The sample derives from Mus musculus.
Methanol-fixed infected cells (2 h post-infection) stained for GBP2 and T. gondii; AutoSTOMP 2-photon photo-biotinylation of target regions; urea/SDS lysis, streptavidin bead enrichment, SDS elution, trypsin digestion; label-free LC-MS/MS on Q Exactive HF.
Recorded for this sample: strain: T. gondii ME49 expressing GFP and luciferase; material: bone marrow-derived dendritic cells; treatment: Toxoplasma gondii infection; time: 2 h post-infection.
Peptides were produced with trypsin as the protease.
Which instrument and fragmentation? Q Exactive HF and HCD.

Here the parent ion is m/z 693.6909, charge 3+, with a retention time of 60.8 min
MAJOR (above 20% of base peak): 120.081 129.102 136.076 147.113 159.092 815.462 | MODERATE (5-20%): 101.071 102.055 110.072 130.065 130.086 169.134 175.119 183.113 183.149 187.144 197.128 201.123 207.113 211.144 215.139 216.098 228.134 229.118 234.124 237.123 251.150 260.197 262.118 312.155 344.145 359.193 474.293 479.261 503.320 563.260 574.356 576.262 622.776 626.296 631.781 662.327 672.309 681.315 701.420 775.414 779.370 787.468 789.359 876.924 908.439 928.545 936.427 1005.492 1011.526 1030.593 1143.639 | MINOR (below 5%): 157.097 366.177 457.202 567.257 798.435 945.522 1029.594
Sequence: LHDLM[Oxidation]YFNTLNNIDVIK [near certain]
Mods: oxidation on M5 | Calculated monoisotopic mass: 2078.0507 Da | Intensity explained: 66% | Cleavages seen: 13 of 16 | Order taken from the database: L1-H2, N12-I13, D14-V15
Ions assigned: 110.072 immonium H | 120.081 immonium F | 129.102 y1-H2O+ | 130.086 y1-NH3+ | 136.076 immonium Y | 147.113 y1+ | 187.144 TL-CO internal | 197.128 TL-H2O internal | 201.123 DL-CO internal | 215.139 TL internal | 216.098 NT internal | 228.134 LN internal | 229.118 DL internal | 234.124 FN-CO internal | 251.150 b2+ | 260.197 y2+ | 262.118 FN internal | 366.177 b3+ | 457.202 NNID internal | 474.293 y4+ | 479.261 b4+ | 567.257 b9-H2O++ | 576.262 b9++ | 626.296 b5+ | 681.315 b11-NH3++ | 701.420 y6+ | 789.359 b6+ | 798.435 y7-NH3+ | 815.462 y7+ | 908.439 a7+ | 928.545 y8+ | 936.427 b7+ | 1029.594 y9+ | 1143.639 y10+